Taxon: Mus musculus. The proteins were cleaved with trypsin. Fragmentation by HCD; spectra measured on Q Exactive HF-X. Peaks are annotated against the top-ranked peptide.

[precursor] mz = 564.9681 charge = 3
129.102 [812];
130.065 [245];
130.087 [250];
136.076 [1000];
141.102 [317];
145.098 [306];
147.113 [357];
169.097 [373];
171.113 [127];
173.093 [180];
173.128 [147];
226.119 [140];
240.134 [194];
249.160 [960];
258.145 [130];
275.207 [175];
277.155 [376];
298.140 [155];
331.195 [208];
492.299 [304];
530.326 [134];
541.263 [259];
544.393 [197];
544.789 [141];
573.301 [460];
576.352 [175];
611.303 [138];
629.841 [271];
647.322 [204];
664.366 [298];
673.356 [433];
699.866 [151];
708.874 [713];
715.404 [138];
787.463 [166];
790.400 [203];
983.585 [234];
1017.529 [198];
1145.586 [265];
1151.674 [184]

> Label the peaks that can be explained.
{"y_1+ +K": 147.113, "y_2+ +K": 275.207, "y_4+ +IR": 544.393, "y_8+": 1017.529, "y_9++ +A": 544.789, "y_10+ +G": 1145.586, "y_10++": 573.301, "y_11++ +L": 629.841, "y_12++ +S": 673.356, "y_13++ +A": 708.874, "b_2+ +LY": 277.155, "b_8+": 790.400, "y_1-H2O+": 129.102, "y_1-NH3+": 130.087, "y_13-H2O++": 699.866, "a_2+": 249.160, "int. LG": 171.113, "int. SLG-H2O": 240.134, "int. SLG": 258.145, "Y immonium": 136.076}

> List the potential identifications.
LYASLGANDEDIRKK
Confidence in the match: high, 99%

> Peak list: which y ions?
y1, y2, y4, y8, y9, y10, y11, y12 and y13.

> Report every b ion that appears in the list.
b2 and b8.